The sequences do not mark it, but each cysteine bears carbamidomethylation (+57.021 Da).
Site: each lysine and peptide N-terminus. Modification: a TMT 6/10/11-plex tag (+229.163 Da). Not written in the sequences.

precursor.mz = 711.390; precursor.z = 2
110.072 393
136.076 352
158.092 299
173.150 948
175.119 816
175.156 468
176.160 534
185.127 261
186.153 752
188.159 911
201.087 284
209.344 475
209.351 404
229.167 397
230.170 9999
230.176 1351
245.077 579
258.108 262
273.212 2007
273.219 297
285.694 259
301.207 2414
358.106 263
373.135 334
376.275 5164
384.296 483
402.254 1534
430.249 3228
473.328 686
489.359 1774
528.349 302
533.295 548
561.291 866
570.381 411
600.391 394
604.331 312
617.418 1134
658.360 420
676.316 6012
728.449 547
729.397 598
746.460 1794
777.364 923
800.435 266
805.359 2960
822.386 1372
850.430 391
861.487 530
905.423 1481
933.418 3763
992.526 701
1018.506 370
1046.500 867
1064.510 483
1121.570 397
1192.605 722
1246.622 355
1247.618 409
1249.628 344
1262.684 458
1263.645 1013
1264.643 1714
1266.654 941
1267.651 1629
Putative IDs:
1. AEMDEQIK: 99%
Chemical formula: C55[13C]8H106N12[15N]2O20S; Share of listed intensity explained: 69%; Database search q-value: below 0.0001; Taxon: Homo sapiens
Peak annotations: 376.275 y1 | 489.359 y2 | 617.418 y3 | 746.460 y4 | 861.487 y5 | 992.526 y6 | 1121.570 y7 | 301.207 b1 | 430.249 b2 | 561.291 b3 | 676.316 b4 | 805.359 b5 | 933.418 b6 | 1046.500 b7 | 600.391 y3-NH3 | 728.449 y4-H2O | 273.212 a1 | 402.254 a2 | 533.295 a3 | 777.364 a5 | 905.423 a6 | 1018.506 a7 | 245.077 int DE | 258.108 int EQ | 373.135 int DEQ | 230.170 whole tag

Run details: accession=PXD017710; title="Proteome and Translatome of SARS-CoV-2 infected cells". Source organism: Homo sapiens. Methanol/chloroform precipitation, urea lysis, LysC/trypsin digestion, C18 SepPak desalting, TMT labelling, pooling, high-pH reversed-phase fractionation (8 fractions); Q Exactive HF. Experimental condition: run type: fraction series; material: cells; fraction: 2. Digestion: trypsin. Which instrument and fragmentation? Q Exactive HF and HCD.